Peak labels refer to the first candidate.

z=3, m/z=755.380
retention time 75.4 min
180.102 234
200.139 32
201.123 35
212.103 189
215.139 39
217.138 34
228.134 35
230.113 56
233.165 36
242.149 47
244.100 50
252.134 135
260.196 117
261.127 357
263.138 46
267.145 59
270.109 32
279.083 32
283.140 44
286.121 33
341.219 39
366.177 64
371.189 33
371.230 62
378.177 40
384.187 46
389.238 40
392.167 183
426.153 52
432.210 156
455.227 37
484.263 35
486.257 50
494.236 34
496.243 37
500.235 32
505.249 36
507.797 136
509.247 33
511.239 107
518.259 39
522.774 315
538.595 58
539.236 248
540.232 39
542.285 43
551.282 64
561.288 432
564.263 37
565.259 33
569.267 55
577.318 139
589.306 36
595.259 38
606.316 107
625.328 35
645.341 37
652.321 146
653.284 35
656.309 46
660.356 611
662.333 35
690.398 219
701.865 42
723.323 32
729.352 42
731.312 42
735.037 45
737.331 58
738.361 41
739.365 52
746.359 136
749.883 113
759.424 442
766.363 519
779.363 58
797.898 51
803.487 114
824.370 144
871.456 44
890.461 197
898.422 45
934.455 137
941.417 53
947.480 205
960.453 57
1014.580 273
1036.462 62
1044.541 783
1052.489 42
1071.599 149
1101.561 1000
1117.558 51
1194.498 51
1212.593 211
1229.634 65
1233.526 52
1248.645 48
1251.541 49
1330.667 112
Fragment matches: 260.196 is y2, 389.238 is y3, 561.288 is y5, 660.356 is y6, 759.424 is y7, 890.461 is y8, 947.480 is y9, 1044.541 is y10, 522.774 is y10^2, 1101.561 is y11, 551.282 is y11^2, 1229.634 is y12, 1330.667 is y13, 749.883 is y15^2, 261.127 is b2, 392.167 is b3, 539.236 is b4, 652.321 is b5, 766.363 is b7, 934.455 is b9, 371.230 is y3-H2O, 486.257 is y4-H2O, 542.285 is y11-H2O^2, 1212.593 is y12-NH3, 606.316 is y12-H2O^2, 797.898 is y17-H2O^2, 645.341 is b6-CH4SO, 511.239 is a4, 212.103 is int GGP, 228.134 is int IGG, 230.113 is int TQ, 279.083 is int M(ox)M, 283.140 is int QGP, 286.121 is int PGM, 384.187 is int TQGP, 426.153 is int M(ox)MF, 455.227 is int PATQG, 484.263 is int PGMVV
Top hit: IM(ox)MFIGGPATQGPGMVVGDELK
Match probability: 99%
Calculated monoisotopic mass: 2263.1051 Da; Share of listed intensity explained: 64%; Bond coverage: 16 of 21

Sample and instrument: Organism of origin: Homo sapiens. The sample was digested using trypsin. Fragmentation was carried out by HCD.